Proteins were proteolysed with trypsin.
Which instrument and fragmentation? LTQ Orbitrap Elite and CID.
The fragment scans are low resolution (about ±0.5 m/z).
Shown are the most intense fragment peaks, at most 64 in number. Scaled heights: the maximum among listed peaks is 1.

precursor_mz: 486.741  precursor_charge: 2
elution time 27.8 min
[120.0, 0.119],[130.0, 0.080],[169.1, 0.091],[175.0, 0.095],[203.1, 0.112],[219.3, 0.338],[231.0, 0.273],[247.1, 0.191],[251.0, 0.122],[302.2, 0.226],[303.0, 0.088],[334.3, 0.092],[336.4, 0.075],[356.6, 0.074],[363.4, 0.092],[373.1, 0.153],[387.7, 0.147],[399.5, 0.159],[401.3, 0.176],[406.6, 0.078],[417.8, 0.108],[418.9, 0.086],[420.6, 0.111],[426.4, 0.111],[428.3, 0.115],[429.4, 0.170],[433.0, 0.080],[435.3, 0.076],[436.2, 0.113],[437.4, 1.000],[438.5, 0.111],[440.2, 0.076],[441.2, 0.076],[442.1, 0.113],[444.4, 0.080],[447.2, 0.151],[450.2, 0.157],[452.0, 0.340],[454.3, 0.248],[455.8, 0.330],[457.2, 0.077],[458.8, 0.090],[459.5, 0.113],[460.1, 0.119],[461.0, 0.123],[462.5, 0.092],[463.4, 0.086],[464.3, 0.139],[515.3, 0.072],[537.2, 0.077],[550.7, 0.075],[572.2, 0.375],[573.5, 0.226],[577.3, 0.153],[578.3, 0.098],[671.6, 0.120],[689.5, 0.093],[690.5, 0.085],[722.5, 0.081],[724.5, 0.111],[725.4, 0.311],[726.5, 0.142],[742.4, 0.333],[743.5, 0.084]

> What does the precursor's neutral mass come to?
Take the m/z, subtract 1.00728, multiply what remains by 2, and you get 971.467 Da.

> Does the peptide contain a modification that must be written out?
No reportable modification.

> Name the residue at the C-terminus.
That is arginine (R).

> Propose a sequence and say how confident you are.
TEAVGGEGPR
Chance of being right: 99%

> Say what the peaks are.
y1 175.0, a2 203.1, b2 231.0, b3 302.2, y7++ 336.4, b4 401.3, y6 572.2, y8 742.4, y8 isotope 743.5

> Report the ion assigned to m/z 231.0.
The peak at m/z 231.0 is b2: the first 2 residues (TE), charge 1+.

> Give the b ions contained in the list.
b2, b3 and b4.

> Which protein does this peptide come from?
Protein spire homolog 1 (SPIRE1, Q08AE8), residues 15 to 24.